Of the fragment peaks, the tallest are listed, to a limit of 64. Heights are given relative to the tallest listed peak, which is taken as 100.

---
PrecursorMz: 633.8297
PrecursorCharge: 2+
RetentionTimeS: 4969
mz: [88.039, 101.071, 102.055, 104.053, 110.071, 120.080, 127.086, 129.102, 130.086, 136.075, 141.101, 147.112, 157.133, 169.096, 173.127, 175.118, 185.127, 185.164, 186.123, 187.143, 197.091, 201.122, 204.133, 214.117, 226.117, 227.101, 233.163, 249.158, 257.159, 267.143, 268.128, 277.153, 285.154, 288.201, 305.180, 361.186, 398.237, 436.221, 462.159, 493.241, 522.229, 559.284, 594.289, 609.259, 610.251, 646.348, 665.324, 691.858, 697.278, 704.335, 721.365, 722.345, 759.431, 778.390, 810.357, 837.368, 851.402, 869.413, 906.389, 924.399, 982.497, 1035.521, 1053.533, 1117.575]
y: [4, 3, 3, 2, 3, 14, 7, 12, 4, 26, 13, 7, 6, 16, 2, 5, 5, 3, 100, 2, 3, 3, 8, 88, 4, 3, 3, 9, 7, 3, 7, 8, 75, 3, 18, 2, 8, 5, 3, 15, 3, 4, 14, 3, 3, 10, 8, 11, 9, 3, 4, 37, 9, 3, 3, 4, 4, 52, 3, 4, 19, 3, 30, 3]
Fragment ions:
147.11 y1 +K
204.13 y2 +G
305.18 y3 +T
436.22 y4 +M
493.24 y5 +G
594.29 y6 +T
665.32 y7 +A
722.35 y8 +G
869.41 y9 +F
982.50 y10 +I
1053.53 y11 +A
214.12 b2 +NV
285.15 b3 +A
398.24 b4 +I
129.10 y1-H2O
130.09 y1-NH3
704.34 y8-H2O
851.40 y9-H2O
1035.52 y11-H2O
197.09 b2-NH3
267.14 b3-H2O
268.13 b3-NH3
186.12 a2
257.16 a3
157.13 AI-CO internal
185.13 AI internal
104.05 imm M
120.08 imm F
Putative IDs:
1) NVAIFGATGMTGK | 99%
Modified residues: none; Precursor error: +0.8 ppm; Precursor neutral mass: 1265.645 Da; Stretches of unproven order: N1-V2

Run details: Sample from Sparus aurata. Conditions of this sample: material: skin mucus; treatment: hypoxia. Cleaved with trypsin. Instrument: Q Exactive.